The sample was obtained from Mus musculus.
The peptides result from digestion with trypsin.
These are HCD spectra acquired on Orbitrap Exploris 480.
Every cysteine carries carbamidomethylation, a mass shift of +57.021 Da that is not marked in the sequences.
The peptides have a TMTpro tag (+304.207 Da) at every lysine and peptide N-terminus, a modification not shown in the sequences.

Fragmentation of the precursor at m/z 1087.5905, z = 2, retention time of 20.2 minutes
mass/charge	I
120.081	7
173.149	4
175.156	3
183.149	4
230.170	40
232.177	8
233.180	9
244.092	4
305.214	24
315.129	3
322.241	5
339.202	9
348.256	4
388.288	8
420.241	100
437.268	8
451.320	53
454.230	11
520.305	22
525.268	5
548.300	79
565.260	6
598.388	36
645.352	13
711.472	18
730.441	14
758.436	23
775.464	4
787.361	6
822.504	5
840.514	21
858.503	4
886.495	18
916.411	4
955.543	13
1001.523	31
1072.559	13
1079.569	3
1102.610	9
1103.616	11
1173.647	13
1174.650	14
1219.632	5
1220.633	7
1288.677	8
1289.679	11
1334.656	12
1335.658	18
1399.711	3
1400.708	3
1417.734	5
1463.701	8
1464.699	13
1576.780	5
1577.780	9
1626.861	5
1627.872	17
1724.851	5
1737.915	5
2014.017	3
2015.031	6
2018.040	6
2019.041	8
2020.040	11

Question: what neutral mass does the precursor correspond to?
2173.166 Da, obtained as 2 × (m/z − 1.00728).

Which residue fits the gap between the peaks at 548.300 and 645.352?
The gap amounts to 97.052; the matching residue is proline (P) at residue mass 97.053.

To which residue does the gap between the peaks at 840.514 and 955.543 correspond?
The interval measures 115.029 and matches aspartate (D), residue mass 115.027.

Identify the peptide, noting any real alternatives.
1) DQPLQDAFDELFK [90%]

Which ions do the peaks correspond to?
120.08 = imm(F); 244.09 = int QD; 305.21 = intact tag; 315.13 = int QDA; 339.20 = int QPL; 420.24 = b1+; 451.32 = y1+; 454.23 = int PLQD; 520.31 = a2+; 525.27 = int PLQDA; 548.30 = b2+; 598.39 = y2+; 645.35 = b3+; 711.47 = y3+; 730.44 = a4+; 758.44 = b4+; 822.50 = y4-H2O+; 840.51 = y4+; 858.50 = a5+; 886.50 = b5+; 955.54 = y5+; 1001.52 = b6+; 1072.56 = b7+; 1102.61 = y6+; 1103.62 = y6+ iso1; 1173.65 = y7+; 1174.65 = y7+ iso1; 1219.63 = b8+; 1288.68 = y8+; 1289.68 = y8+ iso1; 1334.66 = b9+; 1335.66 = b9+ iso1; 1399.71 = y9-NH3+; 1400.71 = y9-NH3+ iso1; 1463.70 = b10+; 1464.70 = b10+ iso1; 1576.78 = b11+; 1626.86 = y11+; 1737.92 = y12-NH3+

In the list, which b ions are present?
b1, b2, b3, b4, b5, b6, b7, b8, b9, b10 and b11.

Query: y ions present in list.
y1, y2, y3, y4, y5, y6, y7, y8 and y11.